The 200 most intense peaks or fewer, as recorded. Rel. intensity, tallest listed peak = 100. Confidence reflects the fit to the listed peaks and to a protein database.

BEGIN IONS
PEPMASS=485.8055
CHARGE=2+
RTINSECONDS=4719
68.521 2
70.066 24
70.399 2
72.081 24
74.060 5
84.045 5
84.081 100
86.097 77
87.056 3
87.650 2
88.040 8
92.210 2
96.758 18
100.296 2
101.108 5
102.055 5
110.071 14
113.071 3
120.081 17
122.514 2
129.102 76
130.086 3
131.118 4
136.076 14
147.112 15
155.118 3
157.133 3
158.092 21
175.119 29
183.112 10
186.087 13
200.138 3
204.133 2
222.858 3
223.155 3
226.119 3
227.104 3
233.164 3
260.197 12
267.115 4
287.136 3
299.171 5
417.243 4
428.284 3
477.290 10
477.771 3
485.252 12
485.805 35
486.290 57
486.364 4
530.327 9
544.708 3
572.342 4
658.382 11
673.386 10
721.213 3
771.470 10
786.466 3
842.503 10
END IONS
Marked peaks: 175.119 -> y1; 417.243 -> y3; 530.327 -> y4; 658.382 -> y5; 771.470 -> y6; 842.503 -> y7; 200.138 -> b2; 158.092 -> y1-NH3; 287.136 -> y2-NH3; 183.112 -> b2-NH3; 101.108 -> a1; 477.290 -> prec-NH3++; 485.805 -> prec++; 84.045 -> immonium E-H2O; 84.081 -> immonium K-NH3; 86.097 -> immonium L/I; 102.055 -> immonium E
Sequences that fit:
1. KAIQILER: very high
Calculated monoisotopic mass: 969.5971 Da
Mass error: -0.7 ppm
Share of listed intensity explained: 46%
Bonds covered: 6 of 7
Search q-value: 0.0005
Protein: Alkaline phosphatase (TRIADDRAFT_22012, B3RR73)
Observed mass: 969.596 Da
Stretches of unproven order: L6-E7

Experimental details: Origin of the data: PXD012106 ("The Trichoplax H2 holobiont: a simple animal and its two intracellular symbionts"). Sample source (organism): Trichoplax sp. H2. Sample conditions: material: whole animals. Digestion: trypsin. Tandem mass spectra were obtained on Q Exactive by means of HCD fragmentation.